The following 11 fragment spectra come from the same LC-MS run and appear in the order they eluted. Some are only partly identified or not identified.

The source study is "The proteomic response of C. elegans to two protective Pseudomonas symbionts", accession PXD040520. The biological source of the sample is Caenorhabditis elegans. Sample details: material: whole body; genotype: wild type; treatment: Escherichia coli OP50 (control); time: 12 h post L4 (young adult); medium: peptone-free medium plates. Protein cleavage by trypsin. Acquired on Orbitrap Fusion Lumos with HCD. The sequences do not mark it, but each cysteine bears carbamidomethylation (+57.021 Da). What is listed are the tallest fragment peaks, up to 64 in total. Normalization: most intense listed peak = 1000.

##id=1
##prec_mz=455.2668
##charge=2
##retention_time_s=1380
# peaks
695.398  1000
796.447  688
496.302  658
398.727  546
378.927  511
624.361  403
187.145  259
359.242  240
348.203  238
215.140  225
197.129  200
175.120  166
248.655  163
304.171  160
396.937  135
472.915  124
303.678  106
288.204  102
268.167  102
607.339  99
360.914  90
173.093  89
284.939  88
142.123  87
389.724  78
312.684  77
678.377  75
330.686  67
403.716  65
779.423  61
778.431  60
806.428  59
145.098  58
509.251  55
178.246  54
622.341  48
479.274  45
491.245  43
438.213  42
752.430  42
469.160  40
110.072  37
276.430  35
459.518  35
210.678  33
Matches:
1. ITAQHAIR 99%
Elemental formula: C39H68N14O11; Error: -0.2 ppm; Organism: Caenorhabditis elegans; Neutral mass: 908.519 Da
Annotated peaks:
| m/z | ion |
|---|---|
| 110.072 | imm H |
| 145.098 | int TA-CO |
| 173.093 | int TA |
| 175.120 | y1 |
| 187.145 | a2 |
| 197.129 | b2-H2O |
| 215.140 | b2 |
| 248.655 | y4++ |
| 268.167 | b3-H2O |
| 288.204 | y2 |
| 304.171 | y5-NH3++ |
| 312.684 | y5++ |
| 348.203 | y6++ |
| 359.242 | y3 |
| 389.724 | y7-H2O++ |
| 398.727 | y7++ |
| 438.213 | int TAQH |
| 479.274 | y4-NH3 |
| 496.302 | y4 |
| 607.339 | y5-NH3 |
| 624.361 | y5 |
| 678.377 | y6-NH3 |
| 695.398 | y6 |
| 778.431 | y7-H2O |
| 779.423 | y7-NH3 |
| 796.447 | y7 |

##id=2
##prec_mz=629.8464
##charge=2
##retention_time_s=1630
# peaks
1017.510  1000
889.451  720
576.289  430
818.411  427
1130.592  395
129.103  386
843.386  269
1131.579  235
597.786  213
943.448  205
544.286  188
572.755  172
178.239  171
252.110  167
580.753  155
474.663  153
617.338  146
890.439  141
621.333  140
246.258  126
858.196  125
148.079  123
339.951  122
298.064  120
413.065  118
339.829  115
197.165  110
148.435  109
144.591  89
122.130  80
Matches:
1. KIQASNSLNAGR 90%
Elemental formula: C51H91N19O18; Error: -0.6 ppm; Organism: Caenorhabditis elegans; Neutral mass: 1257.678 Da
Annotated peaks:
| m/z | ion |
|---|---|
| 617.338 | y6 |
| 621.333 | precursor-NH3++ |
| 818.411 | y8 |
| 889.451 | y9 |
| 1017.510 | y10 |
| 1130.592 | y11 |

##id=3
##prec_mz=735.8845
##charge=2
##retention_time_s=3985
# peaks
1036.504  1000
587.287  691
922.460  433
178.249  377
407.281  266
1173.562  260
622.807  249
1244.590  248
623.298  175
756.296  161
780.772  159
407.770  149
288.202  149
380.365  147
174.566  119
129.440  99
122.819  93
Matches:
1. ILAHNCNVFINR 90%
Elemental formula: C64H103N21O17S; Error: -1.2 ppm; Organism: Caenorhabditis elegans; Neutral mass: 1469.754 Da
Annotated peaks:
| m/z | ion |
|---|---|
| 587.287 | y9++ |
| 622.807 | y10++ |
| 922.460 | b8 |
| 1036.504 | y8 |
| 1173.562 | y9 |
| 1244.590 | y10 |

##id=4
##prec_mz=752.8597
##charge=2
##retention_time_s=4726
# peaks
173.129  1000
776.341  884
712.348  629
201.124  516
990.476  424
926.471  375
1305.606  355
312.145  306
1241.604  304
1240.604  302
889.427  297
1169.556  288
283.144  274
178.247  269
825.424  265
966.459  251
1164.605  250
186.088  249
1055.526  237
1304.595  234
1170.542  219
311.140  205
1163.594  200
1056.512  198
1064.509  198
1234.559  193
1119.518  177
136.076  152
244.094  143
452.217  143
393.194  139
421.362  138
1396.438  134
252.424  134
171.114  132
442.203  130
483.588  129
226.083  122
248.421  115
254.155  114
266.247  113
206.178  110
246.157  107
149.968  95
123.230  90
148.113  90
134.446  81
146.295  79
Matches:
1. TVANETLGYYM[+15.9949]AR 99%
Elemental formula: C65H101N17O22S; Error: +1.4 ppm; Organism: Caenorhabditis elegans; Neutral mass: 1503.705 Da
Annotated peaks:
| m/z | ion |
|---|---|
| 136.076 | imm Y |
| 171.114 | int VA |
| 173.129 | a2 |
| 186.088 | int AN |
| 201.124 | b2 |
| 226.083 | int NE-H2O |
| 244.094 | int NE |
| 246.157 | y2 |
| 254.155 | b3-H2O |
| 393.194 | y3 |
| 712.348 | b7-NH3 |
| 776.341 | y6 |
| 825.424 | y7-CH4SO |
| 889.427 | y7 |
| 926.471 | y8-CH4SO |
| 990.476 | y8 |
| 1055.526 | y9-CH4SO |
| 1119.518 | y9 |
| 1169.556 | y10-CH4SO |
| 1240.604 | y11-CH4SO |
| 1241.604 | y11-CH4SO isotope |
| 1304.595 | y11 |
| 1305.606 | y11 isotope |

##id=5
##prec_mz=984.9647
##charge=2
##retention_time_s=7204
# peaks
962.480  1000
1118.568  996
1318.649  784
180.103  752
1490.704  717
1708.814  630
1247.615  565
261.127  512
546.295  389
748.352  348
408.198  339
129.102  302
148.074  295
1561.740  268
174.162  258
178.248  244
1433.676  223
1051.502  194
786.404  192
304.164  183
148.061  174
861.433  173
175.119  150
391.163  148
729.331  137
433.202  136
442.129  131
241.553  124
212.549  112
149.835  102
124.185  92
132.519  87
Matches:
1. LM[+15.9949]FAGDAEGVTISDIEER 99%
Elemental formula: C83H133N21O32S; Error: +0.1 ppm; Organism: Caenorhabditis elegans; Neutral mass: 1967.915 Da
Annotated peaks:
| m/z | ion |
|---|---|
| 175.119 | y1 |
| 261.127 | b2 |
| 304.164 | y2 |
| 391.163 | int FAGD |
| 408.198 | b3 |
| 433.202 | y3 |
| 546.295 | y4 |
| 748.352 | y6 |
| 861.433 | y7 |
| 962.480 | y8 |
| 1118.568 | y10 |
| 1247.615 | y11 |
| 1318.649 | y12 |
| 1433.676 | y13 |
| 1490.704 | y14 |
| 1561.740 | y15 |
| 1708.814 | y16 |

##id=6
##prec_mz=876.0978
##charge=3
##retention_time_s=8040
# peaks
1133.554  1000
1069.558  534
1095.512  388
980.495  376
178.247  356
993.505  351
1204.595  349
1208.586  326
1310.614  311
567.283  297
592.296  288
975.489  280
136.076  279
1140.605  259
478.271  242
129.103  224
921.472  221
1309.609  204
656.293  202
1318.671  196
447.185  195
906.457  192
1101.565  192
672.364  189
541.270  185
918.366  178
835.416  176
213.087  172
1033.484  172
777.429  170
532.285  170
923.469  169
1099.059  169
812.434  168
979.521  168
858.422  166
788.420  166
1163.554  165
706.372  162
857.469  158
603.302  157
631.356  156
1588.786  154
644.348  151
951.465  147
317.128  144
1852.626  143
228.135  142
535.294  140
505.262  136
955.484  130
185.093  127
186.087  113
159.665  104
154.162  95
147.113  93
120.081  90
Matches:
1. SDLKDLYASMGQIAPDSQIDAM[+15.9949]IK 90%
Elemental formula: C112H184N28O40S2; Error: +1.9 ppm; Neutral mass: 2625.272 Da
Annotated peaks:
| m/z | ion |
|---|---|
| 129.103 | y1-H2O |
| 136.076 | imm Y |
| 147.113 | y1 |
| 317.128 | int MGQ |
| 478.271 | y4 |
| 541.270 | b5-H2O |
| 567.283 | y10++ |
| 656.293 | int PDSQID |
| 672.364 | b6 |
| 706.372 | y6 |
| 835.416 | b7 |
| 857.469 | y8-CH4SO |
| 906.457 | b8 |
| 921.472 | y8 |
| 975.489 | b9-H2O |
| 993.505 | b9 |
| 1069.558 | y10-CH4SO |
| 1133.554 | y10 |
| 1163.554 | b11-H2O |
| 1204.595 | y11 |
| 1309.609 | b12 |
| 1310.614 | b12 isotope |

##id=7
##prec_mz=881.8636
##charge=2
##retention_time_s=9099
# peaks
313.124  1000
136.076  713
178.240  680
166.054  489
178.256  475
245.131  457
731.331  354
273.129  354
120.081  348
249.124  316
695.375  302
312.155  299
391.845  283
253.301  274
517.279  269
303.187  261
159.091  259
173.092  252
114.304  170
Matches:
1. TAFNCLNEWADQFM[+15.9949] 60%
Neutral mass: 1761.713 Da
Annotated peaks:
| m/z | ion |
|---|---|
| 120.081 | imm F |
| 159.091 | imm W |
| 166.054 | y1 |
| 173.092 | b2 |
| 249.124 | y2-CH4SO |
| 313.124 | y2 |

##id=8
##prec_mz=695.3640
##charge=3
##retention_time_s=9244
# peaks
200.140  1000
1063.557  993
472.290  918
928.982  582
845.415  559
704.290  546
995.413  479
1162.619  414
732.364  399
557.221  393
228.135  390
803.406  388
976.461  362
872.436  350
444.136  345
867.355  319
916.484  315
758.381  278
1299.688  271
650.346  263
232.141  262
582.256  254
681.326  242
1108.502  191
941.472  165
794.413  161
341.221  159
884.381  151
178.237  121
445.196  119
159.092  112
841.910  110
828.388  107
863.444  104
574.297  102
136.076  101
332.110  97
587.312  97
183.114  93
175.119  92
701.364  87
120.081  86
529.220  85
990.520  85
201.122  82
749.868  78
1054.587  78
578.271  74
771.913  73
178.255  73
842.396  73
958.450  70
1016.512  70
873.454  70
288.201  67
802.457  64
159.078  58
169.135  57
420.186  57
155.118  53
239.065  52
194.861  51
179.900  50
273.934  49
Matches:
1. NLISDEIHVFLAGTQVDGR 99%
Elemental formula: C91H146N26O30; Error: +0.2 ppm; Organism: Caenorhabditis elegans; Neutral mass: 2083.070 Da
Annotated peaks:
| m/z | ion |
|---|---|
| 120.081 | imm F |
| 159.078 | int GT |
| 175.119 | y1 |
| 183.114 | int IS-H2O |
| 200.140 | a2 |
| 201.122 | int IS |
| 228.135 | b2 |
| 232.141 | y2 |
| 332.110 | int SDE |
| 341.221 | b3 |
| 445.196 | int ISDE |
| 574.297 | y5 |
| 650.346 | y12++ |
| 732.364 | y7 |
| 803.406 | y8 |
| 872.436 | y16++ |
| 916.484 | y9 |
| 928.982 | y17++ |
| 1063.557 | y10 |
| 1162.619 | y11 |
| 1299.688 | y12 |

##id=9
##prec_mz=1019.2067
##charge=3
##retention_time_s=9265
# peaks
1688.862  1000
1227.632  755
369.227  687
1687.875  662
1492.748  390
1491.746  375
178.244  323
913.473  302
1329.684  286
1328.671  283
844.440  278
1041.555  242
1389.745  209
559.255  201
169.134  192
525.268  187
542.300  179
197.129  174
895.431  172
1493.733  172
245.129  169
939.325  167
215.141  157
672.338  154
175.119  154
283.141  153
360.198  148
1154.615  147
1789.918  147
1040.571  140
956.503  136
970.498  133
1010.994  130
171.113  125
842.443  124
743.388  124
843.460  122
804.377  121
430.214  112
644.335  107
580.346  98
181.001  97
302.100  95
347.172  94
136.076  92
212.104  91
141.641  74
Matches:
1. FPNAELVAALGALTPVYTPLNVREEENK 90%
Elemental formula: C138H219N35O43; Error: -1.4 ppm; Organism: Caenorhabditis elegans; Neutral mass: 3054.598 Da
Annotated peaks:
| m/z | ion |
|---|---|
| 136.076 | imm Y |
| 245.129 | b2 |
| 283.141 | int PNA |
| 430.214 | b4 |
| 525.268 | int PNAEL |
| 559.255 | b5 |
| 672.338 | b6 |
| 804.377 | y6 |
| 842.443 | b8 |
| 844.440 | y14++ |
| 913.473 | b9 |
| 1154.615 | b12 |
| 1227.632 | y10 |
| 1328.671 | y11 |
| 1329.684 | y11 isotope |
| 1389.745 | b26-NH3++ |
| 1491.746 | y12 |
| 1492.748 | y12 isotope |
| 1687.875 | y14 |

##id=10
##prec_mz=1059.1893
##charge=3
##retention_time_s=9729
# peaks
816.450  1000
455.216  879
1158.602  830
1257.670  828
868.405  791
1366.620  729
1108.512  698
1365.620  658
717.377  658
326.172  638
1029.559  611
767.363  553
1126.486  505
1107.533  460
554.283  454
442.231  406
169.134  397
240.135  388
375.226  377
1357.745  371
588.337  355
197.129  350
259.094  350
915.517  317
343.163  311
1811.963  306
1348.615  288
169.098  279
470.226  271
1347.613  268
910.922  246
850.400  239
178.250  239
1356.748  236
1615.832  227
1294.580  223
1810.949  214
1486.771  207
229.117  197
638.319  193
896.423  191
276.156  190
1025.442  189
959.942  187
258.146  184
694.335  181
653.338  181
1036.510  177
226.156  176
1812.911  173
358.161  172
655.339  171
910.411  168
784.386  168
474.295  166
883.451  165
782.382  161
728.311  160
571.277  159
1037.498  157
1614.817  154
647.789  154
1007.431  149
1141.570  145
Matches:
1. EEPKDEPAETPAAPVEEVVENVVENVVEK 99%
Elemental formula: C137H219N33O53; Error: +0.1 ppm; Organism: Caenorhabditis elegans; Neutral mass: 3174.546 Da
Annotated peaks:
| m/z | ion |
|---|---|
| 169.098 | int PA |
| 169.134 | int PV-CO |
| 197.129 | int PV |
| 226.156 | int PK |
| 229.117 | int VE |
| 240.135 | int PAA |
| 258.146 | y2-H2O |
| 259.094 | b2 |
| 276.156 | y2 |
| 326.172 | int PVE |
| 343.163 | int VEN |
| 358.161 | int VEE |
| 375.226 | y3 |
| 442.231 | int VVEN |
| 455.216 | int PVEE |
| 470.226 | int EPKD |
| 474.295 | y4 |
| 554.283 | int PVEEV |
| 588.337 | y5 |
| 638.319 | int PKDEPA |
| 647.789 | b12++ |
| 717.377 | y6 |
| 728.311 | b6 |
| 816.450 | y7 |
| 910.411 | b17++ |
| 915.517 | y8 |
| 959.942 | b18++ |
| 1007.431 | b9-H2O |
| 1025.442 | b9 |
| 1029.559 | y9 |
| 1126.486 | b10 |
| 1141.570 | y10-NH3 |
| 1158.602 | y10 |
| 1257.670 | y11 |
| 1294.580 | b12 |
| 1347.613 | b13-H2O |
| 1348.615 | b13-H2O isotope |
| 1356.748 | y12 |
| 1357.745 | y12 isotope |
| 1365.620 | b13 |
| 1366.620 | b13 isotope |
| 1614.817 | y14 |
| 1615.832 | y14 isotope |
| 1810.949 | y16 |
| 1811.963 | y16 isotope |

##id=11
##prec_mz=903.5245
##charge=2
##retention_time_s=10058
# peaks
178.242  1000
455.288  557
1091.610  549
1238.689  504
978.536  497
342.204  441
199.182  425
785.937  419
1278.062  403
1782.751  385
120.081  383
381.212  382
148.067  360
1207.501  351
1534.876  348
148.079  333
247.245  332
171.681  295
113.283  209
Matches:
1. IILDLFINQELISFK 90%
Elemental formula: C87H140N18O23; Error: +0.3 ppm; Organism: Caenorhabditis elegans; Neutral mass: 1805.034 Da
Annotated peaks:
| m/z | ion |
|---|---|
| 120.081 | imm F |
| 199.182 | a2 |
| 342.204 | int ILD |
| 381.212 | y3 |
| 455.288 | b4 |
| 978.536 | y8 |
| 1091.610 | y9 |
| 1238.689 | y10 |